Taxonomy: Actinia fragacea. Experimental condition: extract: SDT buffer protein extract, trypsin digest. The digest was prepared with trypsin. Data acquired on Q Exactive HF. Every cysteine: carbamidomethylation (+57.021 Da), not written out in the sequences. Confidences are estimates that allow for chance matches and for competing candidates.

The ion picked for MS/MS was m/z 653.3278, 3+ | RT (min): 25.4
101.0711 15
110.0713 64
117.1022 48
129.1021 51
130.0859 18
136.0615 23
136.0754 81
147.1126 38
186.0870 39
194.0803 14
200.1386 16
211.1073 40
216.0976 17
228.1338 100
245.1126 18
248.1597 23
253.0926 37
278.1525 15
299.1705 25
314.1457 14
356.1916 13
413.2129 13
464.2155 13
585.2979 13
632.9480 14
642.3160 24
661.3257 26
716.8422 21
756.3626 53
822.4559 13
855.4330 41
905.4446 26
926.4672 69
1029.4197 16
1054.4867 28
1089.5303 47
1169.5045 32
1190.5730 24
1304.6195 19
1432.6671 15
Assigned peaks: {"101.0711": "Q immonium", "110.0713": "H immonium", "129.1021": "y1-H2O", "130.0859": "y1-NH3", "136.0754": "Y immonium", "147.1126": "y1", "186.0870": "internal AN", "200.1386": "a2", "211.1073": "b2-NH3", "216.0976": "internal NT", "228.1338": "b2", "248.1597": "y2", "299.1705": "b3", "314.1457": "internal QAN", "356.1916": "internal ANLG", "413.2129": "b4", "585.2979": "y5", "642.3160": "y6", "716.8422": "y14^2+", "756.3626": "y7", "855.4330": "y8", "926.4672": "y9", "1089.5303": "y10", "1190.5730": "y11", "1304.6195": "y12", "1432.6671": "y14"}
Interpretation: VQANLGANTYAVNGHAETK 99%
Molecular formula: C83H132N26O29 | Calculated monoisotopic mass: 1956.9654 Da | Precursor mass error: -1.9 ppm | Explained intensity: 73% | Cleavages seen: 14 of 18 | Measured neutral mass: 1956.962 Da